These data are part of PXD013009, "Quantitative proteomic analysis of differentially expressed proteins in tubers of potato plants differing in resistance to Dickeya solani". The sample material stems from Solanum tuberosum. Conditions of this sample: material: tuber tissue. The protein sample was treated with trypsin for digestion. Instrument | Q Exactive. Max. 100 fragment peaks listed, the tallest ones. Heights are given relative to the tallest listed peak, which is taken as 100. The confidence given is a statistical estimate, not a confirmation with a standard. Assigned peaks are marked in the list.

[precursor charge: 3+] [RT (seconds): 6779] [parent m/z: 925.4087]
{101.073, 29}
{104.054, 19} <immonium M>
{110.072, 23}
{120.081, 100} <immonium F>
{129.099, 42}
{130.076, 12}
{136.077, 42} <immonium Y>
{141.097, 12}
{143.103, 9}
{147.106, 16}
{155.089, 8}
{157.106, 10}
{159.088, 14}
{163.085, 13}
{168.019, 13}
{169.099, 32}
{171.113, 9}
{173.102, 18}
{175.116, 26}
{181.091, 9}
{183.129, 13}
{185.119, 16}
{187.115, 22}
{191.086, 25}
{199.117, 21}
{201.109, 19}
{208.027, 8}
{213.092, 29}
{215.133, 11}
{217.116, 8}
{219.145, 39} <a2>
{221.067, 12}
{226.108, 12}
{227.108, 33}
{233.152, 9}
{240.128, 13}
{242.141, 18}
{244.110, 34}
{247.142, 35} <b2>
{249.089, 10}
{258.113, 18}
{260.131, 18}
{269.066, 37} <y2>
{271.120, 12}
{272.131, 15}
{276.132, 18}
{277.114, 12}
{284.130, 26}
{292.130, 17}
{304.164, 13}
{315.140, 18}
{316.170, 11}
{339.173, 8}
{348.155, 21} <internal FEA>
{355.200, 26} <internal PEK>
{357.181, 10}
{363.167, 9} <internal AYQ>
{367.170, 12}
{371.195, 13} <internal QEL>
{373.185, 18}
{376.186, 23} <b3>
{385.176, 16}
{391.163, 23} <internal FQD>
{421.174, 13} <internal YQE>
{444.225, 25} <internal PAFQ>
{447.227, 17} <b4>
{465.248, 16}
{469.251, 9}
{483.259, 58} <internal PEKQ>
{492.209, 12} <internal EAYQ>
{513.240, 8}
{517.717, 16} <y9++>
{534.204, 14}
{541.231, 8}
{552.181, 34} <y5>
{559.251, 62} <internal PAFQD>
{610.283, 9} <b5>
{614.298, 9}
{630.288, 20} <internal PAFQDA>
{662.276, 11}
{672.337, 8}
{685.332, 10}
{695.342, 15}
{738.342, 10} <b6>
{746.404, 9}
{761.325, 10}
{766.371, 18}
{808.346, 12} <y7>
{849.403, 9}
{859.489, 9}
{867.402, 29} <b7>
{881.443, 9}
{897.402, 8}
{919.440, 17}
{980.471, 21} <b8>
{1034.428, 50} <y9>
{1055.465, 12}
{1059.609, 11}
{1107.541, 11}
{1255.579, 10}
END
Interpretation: VFEAYQELPAFQDAMPEKQPDATC(mmts) (very likely)
Molecular formula: C122H180N28O40S3; Monoisotopic mass: 2773.2074 Da; Mass error: -1.1 ppm; Backbone bonds with an ion: 11 of 23; Neutral mass: 2773.204 Da; Order not shown by the fragments: V1-F2, P9-M15, P16-E17, K18-Q19, P20-A22, T23-C24